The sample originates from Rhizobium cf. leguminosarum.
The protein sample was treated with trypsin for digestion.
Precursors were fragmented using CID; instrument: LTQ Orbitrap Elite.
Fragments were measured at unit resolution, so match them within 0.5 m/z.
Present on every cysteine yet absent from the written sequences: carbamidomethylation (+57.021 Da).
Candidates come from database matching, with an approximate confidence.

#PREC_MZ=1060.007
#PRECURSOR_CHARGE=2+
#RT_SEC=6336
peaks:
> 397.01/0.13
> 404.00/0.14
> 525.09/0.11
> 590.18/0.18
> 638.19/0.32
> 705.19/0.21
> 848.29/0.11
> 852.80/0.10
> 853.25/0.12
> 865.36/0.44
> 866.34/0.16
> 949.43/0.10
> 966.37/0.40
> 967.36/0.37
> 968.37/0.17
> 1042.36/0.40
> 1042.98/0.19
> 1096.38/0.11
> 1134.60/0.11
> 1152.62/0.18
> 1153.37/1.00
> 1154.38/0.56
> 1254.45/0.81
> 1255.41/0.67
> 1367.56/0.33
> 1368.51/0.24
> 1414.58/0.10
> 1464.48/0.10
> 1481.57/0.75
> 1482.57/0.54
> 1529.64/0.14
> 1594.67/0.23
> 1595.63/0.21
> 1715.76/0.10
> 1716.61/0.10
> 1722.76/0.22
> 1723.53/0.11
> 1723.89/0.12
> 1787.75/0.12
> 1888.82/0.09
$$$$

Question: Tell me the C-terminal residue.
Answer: Arginine, i.e. R.

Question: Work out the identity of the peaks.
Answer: 404.00 y4; 590.18 y5 +W; 705.19 y6 +D; 967.36 y8 +DF; 1096.38 y9 +E; 1153.37 y10 +G; 1254.45 y11 +T; 1367.56 y12 +L; 1481.57 y13 +N; 1594.67 y14 +I; 1722.76 y15 +Q; 397.01 b4; 525.09 b5 +Q; 638.19 b6 +I; 865.36 b8 +NL; 966.37 b9 +T; 1152.62 b11 +GE; 1414.58 b13 +DF; 1529.64 b14 +D; 1715.76 b15 +W; 1464.48 y13-NH3; 852.80 y15-H2O^2; 1888.82 y17-H2O; 848.29 b8-NH3; 949.43 b9-NH3; 1134.60 b11-H2O; 866.34 b8 M+1; 968.37 y8 M+1; 1154.38 y10 M+1; 1255.41 y11 M+1; 1368.51 y12 M+1; 1482.57 y13 M+1; 1595.63 y14 M+1; 1716.61 b15 M+1

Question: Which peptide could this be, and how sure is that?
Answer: DPLAQINLTGEDFDWATGR - firm, 99%

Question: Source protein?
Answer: Acetoin utilization protein (A4A59_28725, A0A154IDT2, Rhizobium leguminosarum), residues 253 to 271; number of other genes with the same peptide: 18.

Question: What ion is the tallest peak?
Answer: The ion y10 accounts for m/z 1153.37: the last 10 residues (GEDFDWATGR), charge 1+.